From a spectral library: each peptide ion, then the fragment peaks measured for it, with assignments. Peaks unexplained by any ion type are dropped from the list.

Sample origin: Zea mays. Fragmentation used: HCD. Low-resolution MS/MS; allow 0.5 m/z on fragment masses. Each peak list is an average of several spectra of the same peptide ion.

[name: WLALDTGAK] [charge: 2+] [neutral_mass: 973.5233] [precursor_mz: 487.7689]
147.1,17 (y_1);
200.1,30 (y_2-H2O);
218.2,10 (y_2);
272.1,71 (a_2);
275.1,20 (y_3);
283.0,13 (b_2-NH3);
300.1,19 (b_2);
354.1,7 (b_3-NH3);
371.2,7 (b_3);
376.1,53 (y_4);
377.2,8 (y_4 13C);
491.1,23 (y_5);
604.2,26 (y_6);
675.3,100 (y_7);
676.3,30 (y_7 13C);
788.4,35 (y_8);
789.4,16 (y_8 13C)
Posterior probability: 0.99

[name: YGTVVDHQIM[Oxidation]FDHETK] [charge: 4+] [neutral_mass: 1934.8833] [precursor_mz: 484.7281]
120.2,19 (imm F);
129.2,19 (y_1-H2O);
136.1,100 (imm Y);
147.1,35 (y_1);
221.1,7 (b_2);
248.1,13 (y_2);
304.2,29 (b_3-H2O);
480.3,7 (parent-H2O++++);
506.3,15 (y_12+++);
514.3,13 (y_4);
651.5,9 (y_10++);
758.5,14 (y_12++);
776.5,11 (y_6)
Posterior probability: 0.99

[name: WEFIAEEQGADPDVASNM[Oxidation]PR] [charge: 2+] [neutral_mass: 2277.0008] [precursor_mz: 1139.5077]
175.2,11 (y_1);
272.2,16 (y_2);
316.2,47 (b_2);
463.2,39 (b_3);
464.2,11 (b_3 13C);
576.4,11 (b_4);
620.5,22 (y_5);
691.5,19 (y_6);
790.5,22 (y_7);
791.5,12 (y_7 13C);
905.4,21 (y_8 or b_7);
1002.6,100 (y_9);
1003.5,25 (y_9 13C);
1117.6,19 (y_10);
1188.7,12 (y_11);
1245.7,33 (y_12);
1246.7,13 (y_12 13C);
1356.7,11 (b_12-NH3 or y_13-NH3);
1631.7,11 (y_15)
Posterior probability: 0.99